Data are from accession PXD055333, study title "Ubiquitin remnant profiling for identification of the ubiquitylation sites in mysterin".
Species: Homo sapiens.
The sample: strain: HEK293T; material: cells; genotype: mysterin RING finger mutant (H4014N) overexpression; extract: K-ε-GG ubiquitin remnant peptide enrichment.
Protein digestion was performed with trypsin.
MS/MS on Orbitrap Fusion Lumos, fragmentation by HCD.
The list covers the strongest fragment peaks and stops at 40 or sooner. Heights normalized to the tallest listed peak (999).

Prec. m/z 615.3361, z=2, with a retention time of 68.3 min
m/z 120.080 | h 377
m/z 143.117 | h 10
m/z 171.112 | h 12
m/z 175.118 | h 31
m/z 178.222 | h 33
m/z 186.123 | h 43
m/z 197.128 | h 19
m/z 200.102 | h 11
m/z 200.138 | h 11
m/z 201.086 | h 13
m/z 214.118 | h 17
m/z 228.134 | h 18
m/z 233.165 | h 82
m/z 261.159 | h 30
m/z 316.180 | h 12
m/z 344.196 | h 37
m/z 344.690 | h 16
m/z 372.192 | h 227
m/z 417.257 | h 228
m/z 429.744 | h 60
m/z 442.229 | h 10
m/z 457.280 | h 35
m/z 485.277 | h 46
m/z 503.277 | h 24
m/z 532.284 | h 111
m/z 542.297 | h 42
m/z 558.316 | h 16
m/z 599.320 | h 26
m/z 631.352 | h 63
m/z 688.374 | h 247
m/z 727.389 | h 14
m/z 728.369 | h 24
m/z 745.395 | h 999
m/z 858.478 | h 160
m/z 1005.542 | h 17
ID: [-17.0265]-QIFLGGVDK[+114.0429]R
Confidence: 99%
Precursor mass error: +1.0 ppm; Intensity explained: 95%; Backbone bonds with an ion: 8 of 9; Protein match: ADP/ATP translocase 2 (SLC25A5, P05141); Residues whose order the peaks leave open: Q1-I2
Labelled peaks: imm(F) (120.080); internal LG-CO (143.117); internal LG (171.112); y1+ (175.118); a2+ (197.128); internal GGV (214.118); internal LGG (228.134); internal IF-CO (233.165); internal IF (261.159); a3+ (344.196); y5++ (344.690); b3+ (372.192); y2+ (417.257); y7++ (429.744); a4+ (457.280); b4+ (485.277); y8++ (503.277); y3+ (532.284); b5+ (542.297); b6+ (599.320); y4+ (631.352); y5+ (688.374); y6-H2O+ (727.389); y6-NH3+ (728.369); y6+ (745.395); y7+ (858.478); y8+ (1005.542)